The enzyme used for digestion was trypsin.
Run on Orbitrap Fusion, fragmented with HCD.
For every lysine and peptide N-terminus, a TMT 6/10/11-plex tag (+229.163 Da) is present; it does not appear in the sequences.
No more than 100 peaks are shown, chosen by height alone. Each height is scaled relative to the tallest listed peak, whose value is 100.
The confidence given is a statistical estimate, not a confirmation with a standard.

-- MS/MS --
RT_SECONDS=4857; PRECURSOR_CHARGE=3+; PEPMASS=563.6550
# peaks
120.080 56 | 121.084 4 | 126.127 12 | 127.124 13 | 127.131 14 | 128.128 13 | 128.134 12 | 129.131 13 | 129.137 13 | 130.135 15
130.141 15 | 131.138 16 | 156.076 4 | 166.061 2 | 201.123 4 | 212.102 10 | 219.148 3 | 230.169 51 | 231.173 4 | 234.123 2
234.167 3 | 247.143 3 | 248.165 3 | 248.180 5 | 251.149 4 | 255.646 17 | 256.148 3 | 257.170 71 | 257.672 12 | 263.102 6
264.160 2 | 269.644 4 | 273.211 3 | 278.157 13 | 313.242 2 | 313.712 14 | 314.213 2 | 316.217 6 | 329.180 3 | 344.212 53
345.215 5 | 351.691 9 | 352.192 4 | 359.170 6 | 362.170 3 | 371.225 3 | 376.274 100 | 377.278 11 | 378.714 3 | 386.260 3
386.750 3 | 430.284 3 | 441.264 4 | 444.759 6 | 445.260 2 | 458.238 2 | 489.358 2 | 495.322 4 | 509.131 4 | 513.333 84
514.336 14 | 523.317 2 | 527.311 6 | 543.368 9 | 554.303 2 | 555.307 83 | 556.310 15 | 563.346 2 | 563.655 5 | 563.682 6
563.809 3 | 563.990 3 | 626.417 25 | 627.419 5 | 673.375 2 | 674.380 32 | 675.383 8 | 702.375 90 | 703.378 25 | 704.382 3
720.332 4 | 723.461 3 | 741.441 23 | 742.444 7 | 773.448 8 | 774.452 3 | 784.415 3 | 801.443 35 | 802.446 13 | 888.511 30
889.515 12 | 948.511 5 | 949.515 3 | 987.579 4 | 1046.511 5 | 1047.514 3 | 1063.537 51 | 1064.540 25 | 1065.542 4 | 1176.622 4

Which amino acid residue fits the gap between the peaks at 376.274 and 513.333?
Spacing 137.059 -> histidine (H), residue mass 137.059.

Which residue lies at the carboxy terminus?
Residue: lysine (K).

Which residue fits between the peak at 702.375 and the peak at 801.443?
It works out to 99.068, which fits valine (V) (residue mass 99.068).

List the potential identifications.
NPNFVFDIHK
Confidence: confident

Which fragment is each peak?
376.274 (y1); 513.333 (y2); 257.170 (y2++); 626.417 (y3); 313.712 (y3++); 741.441 (y4); 371.225 (y4++); 888.511 (y5); 444.759 (y5++); 987.579 (y6); 673.375 (y9++); 344.212 (b1); 441.264 (b2); 555.307 (b3); 702.375 (b4); 801.443 (b5); 948.511 (b6); 1063.537 (b7); 1176.622 (b8); 495.322 (y2-H2O); 784.415 (b5-NH3); 1046.511 (b7-NH3); 316.217 (a1); 527.311 (a3); 674.380 (a4); 773.448 (a5); 563.655 (parent+++); 212.102 (PN internal); 219.148 (FV-CO internal); 247.143 (FV internal); 251.149 (IH internal); 263.102 (FD internal); 359.170 (PNF internal); 362.170 (VFD internal); 458.238 (PNFV internal); 720.332 (PNFVFD internal); 120.080 (F immonium); 230.169 (intact tag); 126.127 (reporter ion); 127.124 (reporter ion); 127.131 (reporter ion); 128.128 (reporter ion); 128.134 (reporter ion); 129.131 (reporter ion); 129.137 (reporter ion); 130.135 (reporter ion); 130.141 (reporter ion); 131.138 (reporter ion); 121.084 (F immonium isotope); 231.173 (intact tag isotope); 257.672 (y2++ isotope); 314.213 (y3++ isotope); 345.215 (b1 isotope); 377.278 (y1 isotope); 445.260 (y5++ isotope); 514.336 (y2 isotope); 556.310 (b3 isotope); 563.990 (parent+++ isotope); 627.419 (y3 isotope); 675.383 (a4 isotope); 703.378 (b4 isotope); 704.382 (b4 2nd isotope); 742.444 (y4 isotope); 774.452 (a5 isotope); 802.446 (b5 isotope); 889.515 (y5 isotope); 949.515 (b6 isotope); 1047.514 (b7-NH3 isotope); 1064.540 (b7 isotope); 1065.542 (b7 2nd isotope)

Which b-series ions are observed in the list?
b1, b2, b3, b4, b5, b6, b7 and b8.

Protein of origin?
Plexin A, isoform A (PlexA, Q9V491), residues 1806 to 1815; it is shared, with other genes numbering 1.

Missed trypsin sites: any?
No, none.